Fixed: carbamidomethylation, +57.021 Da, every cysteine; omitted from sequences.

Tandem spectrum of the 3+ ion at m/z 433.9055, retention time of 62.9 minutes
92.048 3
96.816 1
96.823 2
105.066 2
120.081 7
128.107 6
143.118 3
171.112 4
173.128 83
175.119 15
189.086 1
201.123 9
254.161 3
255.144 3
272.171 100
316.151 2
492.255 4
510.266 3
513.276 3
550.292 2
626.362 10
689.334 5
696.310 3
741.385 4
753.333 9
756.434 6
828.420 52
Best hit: SISDIIAGRDPR
ID confidence: 90%
Lower-ranked matches: none close
Mass error: +0.3 ppm | Explained intensity: 63% | Backbone bonds with an ion: 3 of 11 | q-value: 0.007 | From protein: Phospho-2-dehydro-3-deoxyheptonate aldolase, Tyr-sensitive (aroF, P00888) | Location: 43-54 | Protein's organism: Escherichia coli
What each peak is: 272.171 [y2], 173.128 [a2], 175.119 [y1], 201.123 [b2], 254.161 [y2-H2O], 255.144 [y2-NH3], 550.292 [y10 2+], 316.151 [int. ISD]

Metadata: The sample was prepared from Escherichia coli. Benchmark for protein-based stable isotope probing (Protein-SIP) algorithms. Escherichia coli was grown to near-complete labeling on M9 glucose in which 1% or 10% of the glucose was single-carbon (13C2) or fully labeled (13C1-6) 13C glucose, in triplicate cultures. Labeled cells were then mixed with unlabeled cells at fixed ratios (50% to 99% unlabeled) to test quantification of partial labeling. Sample details: strain: K-12; material: cell pellet; medium: M9 minimal medium with glucose. Proteolysis: trypsin. Fragmentation by HCD; spectra measured on Q Exactive Plus.